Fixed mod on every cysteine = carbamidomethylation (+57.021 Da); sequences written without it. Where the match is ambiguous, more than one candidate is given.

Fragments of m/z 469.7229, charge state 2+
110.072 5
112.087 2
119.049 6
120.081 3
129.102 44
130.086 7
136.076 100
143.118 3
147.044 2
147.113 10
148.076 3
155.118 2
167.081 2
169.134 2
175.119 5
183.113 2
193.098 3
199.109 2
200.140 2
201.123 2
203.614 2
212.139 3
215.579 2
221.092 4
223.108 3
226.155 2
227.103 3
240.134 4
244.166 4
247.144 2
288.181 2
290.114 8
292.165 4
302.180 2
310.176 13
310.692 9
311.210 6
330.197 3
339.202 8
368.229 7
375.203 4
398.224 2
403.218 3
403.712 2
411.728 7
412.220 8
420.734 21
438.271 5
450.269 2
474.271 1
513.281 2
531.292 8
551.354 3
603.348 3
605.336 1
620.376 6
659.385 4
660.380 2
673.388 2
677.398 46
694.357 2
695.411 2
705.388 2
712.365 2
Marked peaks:
- 147.113: y1
- 310.176: y2
- 438.271: y3
- 551.354: y4
- 221.092: b2
- 129.102: y1-H2O
- 130.086: y1-NH3
- 292.165: y2-H2O
- 620.376: y5-H3PO4
- 310.692: y5-H3PO4++
- 677.398: y6-H3PO4
- 339.202: y6-H3PO4++
- 290.114: b3-H3PO4
- 531.292: b5-H3PO4
- 694.357: b6-H3PO4
- 193.098: a2
- 420.734: precursor-H3PO4++
- 136.076: Imm-Y
Peptide matches:
- YGS[+79.9663]LKYK [confident, 99%]
Modified residues: phosphorylation on S3
Chemical formula: C41H64N9O14P
Bonds covered: 5 of 6
Stretches of unproven order: Y1-G2

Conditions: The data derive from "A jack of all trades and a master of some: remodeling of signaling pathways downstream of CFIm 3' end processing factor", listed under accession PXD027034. The sample originates from Homo sapiens. Experimental condition: material: cultured cells (cell line). Mass spectrometer: Q Exactive HF.